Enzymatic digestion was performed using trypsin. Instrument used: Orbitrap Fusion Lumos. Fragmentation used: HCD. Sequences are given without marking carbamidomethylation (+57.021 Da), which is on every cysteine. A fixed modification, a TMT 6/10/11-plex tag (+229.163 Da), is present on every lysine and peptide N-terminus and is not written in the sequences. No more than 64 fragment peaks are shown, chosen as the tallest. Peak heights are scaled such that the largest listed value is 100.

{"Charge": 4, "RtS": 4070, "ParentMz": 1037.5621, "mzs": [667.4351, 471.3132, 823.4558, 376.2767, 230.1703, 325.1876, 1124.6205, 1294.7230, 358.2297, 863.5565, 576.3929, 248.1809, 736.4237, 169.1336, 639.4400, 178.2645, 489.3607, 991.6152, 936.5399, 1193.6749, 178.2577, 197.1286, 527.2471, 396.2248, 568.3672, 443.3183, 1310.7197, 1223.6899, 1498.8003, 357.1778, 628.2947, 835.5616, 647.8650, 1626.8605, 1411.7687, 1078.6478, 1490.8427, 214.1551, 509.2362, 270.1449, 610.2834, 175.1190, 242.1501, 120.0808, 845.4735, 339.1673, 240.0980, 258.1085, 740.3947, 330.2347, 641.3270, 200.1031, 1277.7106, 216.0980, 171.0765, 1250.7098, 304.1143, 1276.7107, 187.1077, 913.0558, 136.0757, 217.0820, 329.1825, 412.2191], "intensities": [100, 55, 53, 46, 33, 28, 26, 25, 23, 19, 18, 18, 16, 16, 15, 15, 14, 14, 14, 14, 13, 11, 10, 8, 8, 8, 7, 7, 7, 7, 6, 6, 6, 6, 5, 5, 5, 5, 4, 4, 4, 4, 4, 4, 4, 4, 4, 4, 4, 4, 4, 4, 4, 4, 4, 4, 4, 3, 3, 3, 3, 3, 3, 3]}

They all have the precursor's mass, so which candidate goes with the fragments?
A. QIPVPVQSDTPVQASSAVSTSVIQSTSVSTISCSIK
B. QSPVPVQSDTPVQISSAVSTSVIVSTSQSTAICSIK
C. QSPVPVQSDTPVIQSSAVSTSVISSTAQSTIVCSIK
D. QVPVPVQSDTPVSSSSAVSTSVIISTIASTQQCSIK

QIPVPVQSDTPVQASSAVSTSVIQSTSVSTISCSIK, listed as A. Counting the matched b and y ions gives 22 for A, 5 for B, 5 for C and 5 for D.

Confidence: 0.99
Peak annotations: 667.4351 (b4), 471.3132 (b2), 823.4558 (y5), 376.2767 (y1), 230.1703 (cleaved tag), 325.1876 (int(PVQ)), 1124.6205 (y8), 1294.7230 (b10), 358.2297 (b1), 863.5565 (b6), 576.3929 (y3), 736.4237 (y4), 169.1336 (int(PV-CO)), 639.4400 (a4), 489.3607 (y2), 991.6152 (b7), 936.5399 (y6), 1193.6749 (b9), 197.1286 (int(PV)), 527.2471 (int(PVQSD)), 396.2248 (int(PVQA)), 568.3672 (b3), 443.3183 (a2), 1310.7197 (y10), 1223.6899 (y9), 1498.8003 (y12), 628.2947 (int(PVQSDT)), 835.5616 (a6), 1626.8605 (y13), 1411.7687 (y11), 1078.6478 (b8), 1490.8427 (b12), 214.1551 (int(IQ-CO)), 242.1501 (int(IQ)), 330.2347 (a1), 200.1031 (int(QA)), 1277.7106 (b10-H2O iso1), 216.0980 (int(QS)), 304.1143 (int(SDT)), 1276.7107 (b10-H2O), 187.1077 (int(VS)), 217.0820 (int(DT)), 329.1825 (int(IQS)), 412.2191 (int(PVQS))